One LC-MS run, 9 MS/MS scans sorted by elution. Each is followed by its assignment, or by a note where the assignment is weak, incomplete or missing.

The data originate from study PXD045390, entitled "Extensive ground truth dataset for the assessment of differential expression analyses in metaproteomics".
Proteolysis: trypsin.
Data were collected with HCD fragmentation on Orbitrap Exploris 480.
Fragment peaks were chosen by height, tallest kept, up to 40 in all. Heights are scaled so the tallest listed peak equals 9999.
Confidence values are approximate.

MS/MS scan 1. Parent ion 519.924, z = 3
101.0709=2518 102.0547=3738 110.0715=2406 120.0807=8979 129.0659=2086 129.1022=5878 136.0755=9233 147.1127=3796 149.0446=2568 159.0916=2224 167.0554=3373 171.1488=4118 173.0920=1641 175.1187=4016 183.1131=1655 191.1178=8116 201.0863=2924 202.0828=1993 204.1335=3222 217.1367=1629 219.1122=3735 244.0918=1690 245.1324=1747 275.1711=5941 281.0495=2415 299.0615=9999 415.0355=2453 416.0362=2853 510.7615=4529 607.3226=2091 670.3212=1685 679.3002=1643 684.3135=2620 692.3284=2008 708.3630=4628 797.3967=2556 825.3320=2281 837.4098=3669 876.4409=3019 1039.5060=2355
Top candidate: AFAEVYGQADTKEK picked at isotope +1
P(correct): 70%
Ion assignments: y1 at 147.1127, y8 at 876.4409, y9 at 1039.5060, b2 at 219.1122, y1-H2O at 129.1022, a2 at 191.1178, imm. Q at 101.0709, imm. E at 102.0547, imm. F at 120.0807, imm. Y at 136.0755

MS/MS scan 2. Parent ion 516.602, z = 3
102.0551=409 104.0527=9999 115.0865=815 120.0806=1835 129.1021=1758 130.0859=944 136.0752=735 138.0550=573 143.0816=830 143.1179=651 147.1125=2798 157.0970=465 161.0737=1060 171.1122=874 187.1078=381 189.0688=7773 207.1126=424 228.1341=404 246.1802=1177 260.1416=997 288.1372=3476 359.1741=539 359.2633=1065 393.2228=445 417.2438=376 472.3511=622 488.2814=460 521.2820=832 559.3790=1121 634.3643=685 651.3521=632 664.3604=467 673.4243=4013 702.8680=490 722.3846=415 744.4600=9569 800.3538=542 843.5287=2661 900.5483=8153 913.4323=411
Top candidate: AAEERDQILQAFR picked at isotope +1
P(correct): 70%
Ion assignments: y3 at 393.2228, y4 at 521.2820, y5 at 634.3643, y11²⁺ at 702.8680, b2 at 143.0816, b7 at 800.3538, b8 at 913.4323, a2 at 115.0865, imm. E at 102.0551, imm. F at 120.0806

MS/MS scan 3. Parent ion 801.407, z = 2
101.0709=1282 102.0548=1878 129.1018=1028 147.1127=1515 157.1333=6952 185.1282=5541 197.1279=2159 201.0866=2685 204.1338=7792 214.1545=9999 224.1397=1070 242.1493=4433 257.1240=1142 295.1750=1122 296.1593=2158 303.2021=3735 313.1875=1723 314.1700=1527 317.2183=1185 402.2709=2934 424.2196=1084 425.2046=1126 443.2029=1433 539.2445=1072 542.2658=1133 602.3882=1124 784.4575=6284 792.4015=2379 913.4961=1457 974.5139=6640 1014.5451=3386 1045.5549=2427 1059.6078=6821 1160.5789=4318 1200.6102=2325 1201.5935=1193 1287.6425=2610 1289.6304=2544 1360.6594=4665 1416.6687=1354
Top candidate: QIAEN[Deamidated]AGDEASIVVGK
P(correct): 99%
Matched intensity: 78%
Cleavages seen: 10 of 15
Ion assignments: y1 at 147.1127, y2 at 204.1338, y3 at 303.2021, y4 at 402.2709, y6 at 602.3882, y10 at 974.5139, y11 at 1045.5549, y12 at 1160.5789, y13 at 1289.6304, y14 at 1360.6594, b2 at 242.1493, b3 at 313.1875, y1-H2O at 129.1018, y8-H2O at 784.4575, b2-H2O at 224.1397, b3-H2O at 295.1750, b3-NH3 at 296.1593, b4-H2O at 424.2196, b4-NH3 at 425.2046, b5-H2O at 539.2445, a1 at 101.0709, a2 at 214.1545, parent-H2O²⁺ at 792.4015, internal-IA-CO at 157.1333, internal-IA at 185.1282, internal-AE at 201.0866, internal-IAE at 314.1700, imm. E at 102.0548

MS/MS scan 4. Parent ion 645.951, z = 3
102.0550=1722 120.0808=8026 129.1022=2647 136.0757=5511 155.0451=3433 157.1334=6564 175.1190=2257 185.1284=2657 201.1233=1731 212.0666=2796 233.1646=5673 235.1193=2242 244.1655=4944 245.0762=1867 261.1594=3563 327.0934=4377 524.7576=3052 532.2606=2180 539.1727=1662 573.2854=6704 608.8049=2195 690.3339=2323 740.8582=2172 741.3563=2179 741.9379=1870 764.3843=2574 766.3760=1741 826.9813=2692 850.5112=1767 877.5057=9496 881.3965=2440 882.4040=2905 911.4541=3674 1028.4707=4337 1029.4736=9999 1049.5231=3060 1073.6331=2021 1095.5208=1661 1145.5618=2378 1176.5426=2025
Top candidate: GN[Ammonia-loss]GDETYAPHFTFHGFR
P(correct): 70%
Ion assignments: y1 at 175.1190, y6 at 764.3843, y7 at 911.4541, y8²⁺ at 524.7576, y9 at 1145.5618, y9²⁺ at 573.2854, y10²⁺ at 608.8049, y11²⁺ at 690.3339, y12²⁺ at 740.8582, b2 at 155.0451, b3 at 212.0666, b4 at 327.0934, y15-H2O²⁺ at 882.4040, b6-H2O at 539.1727, internal-PH at 235.1193, internal-DE at 245.0762, imm. E at 102.0550, imm. F at 120.0808, imm. Y at 136.0757, y12²⁺+i at 741.3563

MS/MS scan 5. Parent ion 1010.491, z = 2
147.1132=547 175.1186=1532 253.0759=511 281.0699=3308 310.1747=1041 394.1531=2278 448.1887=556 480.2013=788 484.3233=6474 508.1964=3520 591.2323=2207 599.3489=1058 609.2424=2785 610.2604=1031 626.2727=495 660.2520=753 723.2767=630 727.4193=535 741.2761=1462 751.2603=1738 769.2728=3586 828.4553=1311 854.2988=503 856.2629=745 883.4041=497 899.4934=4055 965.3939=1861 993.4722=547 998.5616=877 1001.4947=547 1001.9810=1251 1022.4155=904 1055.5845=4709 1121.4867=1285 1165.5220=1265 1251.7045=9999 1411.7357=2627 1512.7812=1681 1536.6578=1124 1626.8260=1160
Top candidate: C[Pyro-carbamidomethyl]HLNTC[Carbamidomethyl]PVGVATQDPVLR
P(correct): 75%
Ion assignments: y1 at 175.1186, y4 at 484.3233, y5 at 599.3489, y7 at 828.4553, y8 at 899.4934, y9 at 998.5616, y10 at 1055.5845, y12 at 1251.7045, y13 at 1411.7357, y14 at 1512.7812, y15 at 1626.8260, b2 at 281.0699, b3 at 394.1531, b4 at 508.1964, b5 at 609.2424, b6 at 769.2728, b8 at 965.3939, b9 at 1022.4155, b10 at 1121.4867, b14 at 1536.6578, b5-H2O at 591.2323, b6-H2O at 751.2603, a2 at 253.0759, a4 at 480.2013, a6 at 741.2761, parent-NH3²⁺ at 1001.9810

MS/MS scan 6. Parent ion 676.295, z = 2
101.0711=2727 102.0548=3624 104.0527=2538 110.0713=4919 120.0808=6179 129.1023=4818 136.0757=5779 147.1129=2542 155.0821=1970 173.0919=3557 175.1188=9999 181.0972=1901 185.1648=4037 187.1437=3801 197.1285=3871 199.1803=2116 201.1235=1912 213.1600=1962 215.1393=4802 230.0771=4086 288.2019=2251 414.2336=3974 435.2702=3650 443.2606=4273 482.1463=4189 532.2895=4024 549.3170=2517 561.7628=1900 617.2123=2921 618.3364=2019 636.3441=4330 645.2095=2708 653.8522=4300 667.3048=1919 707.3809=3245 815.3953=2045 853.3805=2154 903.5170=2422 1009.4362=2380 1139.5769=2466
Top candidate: NDLDYASNFLR plus an aluminium ion in place of three protons (+23.958 Da), site not determined
P(correct): 90%
Ion assignments: y1 at 175.1188, y2 at 288.2019, y3 at 435.2702, y4 at 549.3170, y5 at 636.3441, y6 at 707.3809, y8 at 1009.4362, y9²⁺ at 561.7628, b2 at 230.0771, b4 at 482.1463, b5 at 645.2095, y4-NH3 at 532.2895, y5-H2O at 618.3364, a5 at 617.2123, imm. F at 120.0808, imm. Y at 136.0757

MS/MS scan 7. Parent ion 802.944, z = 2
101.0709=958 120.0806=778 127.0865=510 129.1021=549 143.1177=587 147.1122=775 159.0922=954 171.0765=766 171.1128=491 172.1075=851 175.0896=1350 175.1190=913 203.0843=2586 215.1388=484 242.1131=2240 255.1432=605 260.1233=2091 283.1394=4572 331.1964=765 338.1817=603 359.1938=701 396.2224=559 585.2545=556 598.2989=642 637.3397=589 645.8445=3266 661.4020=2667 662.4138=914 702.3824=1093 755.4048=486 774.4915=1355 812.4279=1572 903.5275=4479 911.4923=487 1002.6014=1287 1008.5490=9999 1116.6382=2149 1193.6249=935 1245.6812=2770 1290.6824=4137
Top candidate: TSAVENVELPLIYR picked at isotope +1
P(correct): 99%
Matched intensity: 36%
Cleavages seen: 9 of 13
Ion assignments: y1 at 175.1190, y2 at 338.1817, y5 at 661.4020, y6 at 774.4915, y7 at 903.5275, y8 at 1002.6014, y9 at 1116.6382, y10 at 1245.6812, b3 at 260.1233, b4 at 359.1938, b2-H2O at 171.0765, b3-H2O at 242.1131, b6-NH3 at 585.2545, a4 at 331.1964

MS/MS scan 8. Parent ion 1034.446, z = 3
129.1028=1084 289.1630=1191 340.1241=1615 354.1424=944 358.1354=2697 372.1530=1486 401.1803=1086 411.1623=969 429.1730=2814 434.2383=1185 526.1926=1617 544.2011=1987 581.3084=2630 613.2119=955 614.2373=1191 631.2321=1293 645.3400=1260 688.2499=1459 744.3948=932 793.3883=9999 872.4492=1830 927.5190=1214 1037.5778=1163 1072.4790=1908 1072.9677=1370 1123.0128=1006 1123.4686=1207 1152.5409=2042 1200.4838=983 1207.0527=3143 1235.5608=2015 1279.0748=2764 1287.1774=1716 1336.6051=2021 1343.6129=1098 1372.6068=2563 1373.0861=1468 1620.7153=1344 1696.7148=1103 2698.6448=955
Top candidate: GDGGAADSGPATGADGGEAYRDPFDPDFWTK picked at isotope +1
P(correct): 90%
Matched intensity: 66%
Cleavages seen: 12 of 30
Ion assignments: y3 at 434.2383, y4 at 581.3084, y6 at 793.3883, y9 at 1152.5409, y19²⁺ at 1072.4790, y20²⁺ at 1123.0128, y22²⁺ at 1207.0527, y23²⁺ at 1235.5608, y24²⁺ at 1279.0748, y25²⁺ at 1336.6051, b5 at 358.1354, b6 at 429.1730, b7 at 544.2011, b8 at 631.2321, b9 at 688.2499, b15 at 1200.4838, y1-H2O at 129.1028, b5-H2O at 340.1241, b6-H2O at 411.1623, b7-H2O at 526.1926, b8-H2O at 613.2119, a6 at 401.1803

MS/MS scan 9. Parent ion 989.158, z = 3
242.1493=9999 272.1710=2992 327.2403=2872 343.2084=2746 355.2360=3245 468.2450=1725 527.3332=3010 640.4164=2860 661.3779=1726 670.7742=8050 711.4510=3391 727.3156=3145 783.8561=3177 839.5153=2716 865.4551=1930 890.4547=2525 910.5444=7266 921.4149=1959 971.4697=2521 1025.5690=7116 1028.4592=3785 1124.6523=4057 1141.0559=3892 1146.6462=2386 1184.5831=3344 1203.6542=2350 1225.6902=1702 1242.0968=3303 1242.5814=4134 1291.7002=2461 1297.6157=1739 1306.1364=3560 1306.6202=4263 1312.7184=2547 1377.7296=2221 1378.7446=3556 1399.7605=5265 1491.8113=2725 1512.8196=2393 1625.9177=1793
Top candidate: AGLIQDSPNYQDIISSTVDAQALALAPR with a calcium ion in place of two protons (+37.947 Da) (unlocalised)
P(correct): 90%
Ion assignments: y2 at 272.1710, y3 at 343.2084, y5 at 527.3332, y6 at 640.4164, y7 at 711.4510, y8 at 839.5153, y9 at 910.5444, y10 at 1025.5690, y11 at 1124.6523, y12 at 1225.6902, y13 at 1312.7184, y14 at 1399.7605, y15 at 1512.8196, y16 at 1625.9177, y21²⁺ at 1141.0559, y22²⁺ at 1184.5831, y23²⁺ at 1242.0968, y24²⁺ at 1306.1364, b3 at 242.1493, b4 at 355.2360, y24-NH3²⁺ at 1297.6157, a4 at 327.2403